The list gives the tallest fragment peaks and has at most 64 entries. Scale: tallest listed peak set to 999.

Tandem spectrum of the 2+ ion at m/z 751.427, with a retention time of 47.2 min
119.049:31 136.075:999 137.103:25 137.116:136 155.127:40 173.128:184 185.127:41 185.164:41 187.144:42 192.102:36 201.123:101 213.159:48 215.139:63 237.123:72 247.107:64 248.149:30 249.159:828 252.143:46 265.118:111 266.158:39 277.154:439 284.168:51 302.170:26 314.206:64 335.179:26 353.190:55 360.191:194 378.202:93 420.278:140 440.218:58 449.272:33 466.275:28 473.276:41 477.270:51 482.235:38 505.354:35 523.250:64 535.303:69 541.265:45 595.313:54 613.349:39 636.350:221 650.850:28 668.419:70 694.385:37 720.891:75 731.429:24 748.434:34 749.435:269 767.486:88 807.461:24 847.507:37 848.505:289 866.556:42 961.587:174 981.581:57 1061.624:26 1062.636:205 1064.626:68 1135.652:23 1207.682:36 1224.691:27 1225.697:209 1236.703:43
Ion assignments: Y immonium 136.075; y(1)-H2O 137.116; y(1) 155.127; internal LV-CO 185.164; internal TL-CO 187.144; internal LV 213.159; internal TL 215.139; internal YT-CO 237.123; internal YT-H2O 247.107; a(2) 249.159; internal DK(+8) 252.143; internal YT 265.118; y(2)-H2O 266.158; b(2) 277.154; y(2) 284.168; internal TLV 314.206; internal TDK(+8)-H2O 335.179; internal TDK(+8) 353.190; internal LYT-H2O 360.191; internal LYT 378.202; y(3) 420.278; b(3) 440.218; internal ITDK(+8) 466.275; internal YTLV 477.270; internal TDK(+8)E 482.235; b(4)-H2O 523.250; y(4) 535.303; b(4) 541.265; y(10)^2+ 613.349; y(5) 636.350; y(6)-H2O 731.429; y(6) 749.435; y(7) 848.505; y(8) 961.587; y(9) 1062.636; y(10)-H2O 1207.682; y(10) 1225.697
Potential peptides:
  YLYTLVITDK(+8)EK(+8) (confident)
Modifications: a heavy SILAC label on K10 and a heavy SILAC label on K12
Molecular formula: C58[13C]12H112N10[15N]4O21
Monoisotopic mass: 1500.8410 Da
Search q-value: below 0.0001
Organism: Homo sapiens
Observed mass: 1500.839 Da
Residues the ladder does not order: Y1-L2

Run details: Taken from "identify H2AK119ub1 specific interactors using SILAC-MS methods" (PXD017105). Sample species: Homo sapiens. The sample: strain: HEK293T; material: nuclear extract pull-down; extract: mononucleosome pull-down, in-gel digest; bait: H2AK119ub1 mononucleosome and unmodified H2A mononucleosome mixed. Digestion was done with trypsin. MS/MS on Q Exactive, fragmentation by HCD.